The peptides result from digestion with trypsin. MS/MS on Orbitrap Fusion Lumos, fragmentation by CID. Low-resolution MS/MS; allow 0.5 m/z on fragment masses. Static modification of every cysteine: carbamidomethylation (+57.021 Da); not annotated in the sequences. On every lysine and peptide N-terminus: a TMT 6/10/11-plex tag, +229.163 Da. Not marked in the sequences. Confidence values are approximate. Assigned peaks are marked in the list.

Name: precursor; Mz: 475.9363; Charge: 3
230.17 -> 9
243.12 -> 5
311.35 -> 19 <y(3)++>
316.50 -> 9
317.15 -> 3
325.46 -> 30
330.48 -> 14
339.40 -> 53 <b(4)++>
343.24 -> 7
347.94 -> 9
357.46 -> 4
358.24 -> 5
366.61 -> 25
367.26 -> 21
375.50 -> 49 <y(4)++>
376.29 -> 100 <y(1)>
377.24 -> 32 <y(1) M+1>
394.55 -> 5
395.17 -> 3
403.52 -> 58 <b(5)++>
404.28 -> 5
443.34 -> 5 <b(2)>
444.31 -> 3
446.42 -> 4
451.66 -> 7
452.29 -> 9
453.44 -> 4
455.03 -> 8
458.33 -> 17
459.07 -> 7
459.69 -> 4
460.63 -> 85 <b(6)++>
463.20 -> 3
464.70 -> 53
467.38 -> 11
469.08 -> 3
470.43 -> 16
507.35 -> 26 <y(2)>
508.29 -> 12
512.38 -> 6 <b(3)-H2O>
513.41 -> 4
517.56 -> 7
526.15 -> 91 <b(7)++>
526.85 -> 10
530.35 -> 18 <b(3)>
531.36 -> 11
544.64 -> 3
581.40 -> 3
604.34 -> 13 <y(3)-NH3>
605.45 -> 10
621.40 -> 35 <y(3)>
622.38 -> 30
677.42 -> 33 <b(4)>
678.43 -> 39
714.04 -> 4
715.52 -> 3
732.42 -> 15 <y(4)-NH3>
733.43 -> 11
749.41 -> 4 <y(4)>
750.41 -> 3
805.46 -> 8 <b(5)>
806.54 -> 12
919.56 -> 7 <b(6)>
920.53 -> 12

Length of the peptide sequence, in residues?
Number of residues: 8.

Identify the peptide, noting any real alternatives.
VNSFQNMK - 0.99

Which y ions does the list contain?
y1, y2, y3 and y4.

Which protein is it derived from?
YLP motif-containing protein 1 (YLPM1, P49750), residues 500 to 507.